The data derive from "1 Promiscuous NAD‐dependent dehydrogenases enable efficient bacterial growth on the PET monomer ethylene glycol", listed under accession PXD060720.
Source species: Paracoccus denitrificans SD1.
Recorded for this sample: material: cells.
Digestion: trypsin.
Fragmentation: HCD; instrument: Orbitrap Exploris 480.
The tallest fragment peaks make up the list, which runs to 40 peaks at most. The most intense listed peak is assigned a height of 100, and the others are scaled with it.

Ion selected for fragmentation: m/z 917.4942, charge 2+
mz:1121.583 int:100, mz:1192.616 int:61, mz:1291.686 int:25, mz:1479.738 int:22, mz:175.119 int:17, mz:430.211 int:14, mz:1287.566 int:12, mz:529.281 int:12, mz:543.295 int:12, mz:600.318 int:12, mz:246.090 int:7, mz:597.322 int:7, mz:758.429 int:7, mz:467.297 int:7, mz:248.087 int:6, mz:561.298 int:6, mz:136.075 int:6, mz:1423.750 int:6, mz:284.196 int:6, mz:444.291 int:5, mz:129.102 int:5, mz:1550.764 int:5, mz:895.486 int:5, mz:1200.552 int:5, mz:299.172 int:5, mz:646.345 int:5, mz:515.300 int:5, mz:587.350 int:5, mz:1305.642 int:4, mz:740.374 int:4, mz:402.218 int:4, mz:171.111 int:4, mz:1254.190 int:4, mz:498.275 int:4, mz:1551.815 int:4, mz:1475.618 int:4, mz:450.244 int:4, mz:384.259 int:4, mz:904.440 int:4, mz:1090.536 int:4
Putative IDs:
  IGLAGMVAPEHWQGLVR, very high, 99%
Chemical formula: C83H132N24O21S
Theoretical neutral mass: 1832.9720 Da
Precursor error: +1.0 ppm
Bond coverage: 10 of 16
Organism: Paracoccus denitrificans
Peak identities:
b2	171.111
y1	175.119
b3	284.196
int QGL	299.172
y4	444.291
a6	515.300
b6	543.295
y9(2+)	561.298
y11(2+)	646.345
y13(2+)	740.374
y6	758.429
y7	895.486
y9	1121.583
y10	1192.616
y11	1291.686
y13	1479.738
y14	1550.764